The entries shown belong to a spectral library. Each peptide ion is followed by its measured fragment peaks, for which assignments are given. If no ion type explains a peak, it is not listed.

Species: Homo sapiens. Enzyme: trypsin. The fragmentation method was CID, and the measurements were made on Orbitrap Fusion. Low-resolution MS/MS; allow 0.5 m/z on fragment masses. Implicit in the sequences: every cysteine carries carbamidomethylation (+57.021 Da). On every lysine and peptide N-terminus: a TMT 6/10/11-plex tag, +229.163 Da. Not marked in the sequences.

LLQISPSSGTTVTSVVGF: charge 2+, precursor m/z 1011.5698
343.26	9	b1
456.34	16	b2
584.44	10	b3
609.26	15	y6
610.24	8	y6 M+1
697.53	65	b4
784.43	100	b5
785.47	32	b5 M+1
968.62	9	b7
1055.55	12	b8
1213.70	13	b10
1214.68	7	b10 M+1
1238.63	37	y13
1239.64	19	y13 M+1
1307.66	9	y14-H2O
1325.65	33	y14
1326.71	30	y14 M+1
1413.86	46	b12
1414.84	29	b12 M+1
1514.87	15	b13
1515.87	8	b13 M+1
1680.04	8	y17
1701.04	9	b15
Confidence in the match: 0.99

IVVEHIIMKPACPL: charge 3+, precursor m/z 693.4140
389.20	4	y3
404.38	29	b5++
460.72	31	b6++
508.16	8	b9+++ or b7-H2O++
517.57	16	b7++
557.27	38	y5
558.24	10	y5 M+1
583.22	10	b8++
617.63	31	b12+++
652.48	3	b4-H2O
670.43	10	b4
671.61	5	b4 M+1
761.67	100	b9++
807.56	5	b5
914.57	17	y6
925.66	16	b12++
1045.59	15	y7
1046.58	5	y7 M+1
1158.70	9	y8
Confidence in the match: 0.99